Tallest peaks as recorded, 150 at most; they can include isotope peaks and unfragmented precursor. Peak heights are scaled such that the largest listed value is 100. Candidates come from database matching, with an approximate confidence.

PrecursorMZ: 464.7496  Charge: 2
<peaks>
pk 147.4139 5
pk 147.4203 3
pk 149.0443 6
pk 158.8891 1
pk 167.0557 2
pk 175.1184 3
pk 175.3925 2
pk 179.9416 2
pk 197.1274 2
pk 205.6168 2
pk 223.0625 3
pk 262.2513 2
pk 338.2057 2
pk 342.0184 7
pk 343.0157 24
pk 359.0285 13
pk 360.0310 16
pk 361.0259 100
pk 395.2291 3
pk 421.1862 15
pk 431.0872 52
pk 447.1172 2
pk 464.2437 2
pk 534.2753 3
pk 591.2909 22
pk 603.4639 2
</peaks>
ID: (-17.03)-QLLGIMDR
Confidence in the match: confident
Mods: cyclisation to pyroglutamate on the N-terminus; Molecular formula: C40H69N11O12S; Calculated monoisotopic mass: 927.4848 Da; Error: -0.2 ppm; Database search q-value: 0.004
Fragment assignments: 591.2909 y5+; 421.1862 y3+; 175.1184 y1+; 395.2291 b4+; 534.2753 y4+; 338.2057 b3+; 197.1274 a2+

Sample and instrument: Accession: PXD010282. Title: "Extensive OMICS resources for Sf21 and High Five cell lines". Species in the dataset: Spodoptera frugiperda and Trichoplusia ni. The sample: strain: High Five; material: cells; extract: tryptic peptides, high pH reversed-phase prefractionated; method: MaxQuant Andromeda peak list, HCD FTMS. Digestion of the proteins employed trypsin. The peak lists were processed by MaxQuant, which moves fragments of known charge to their 1+ m/z.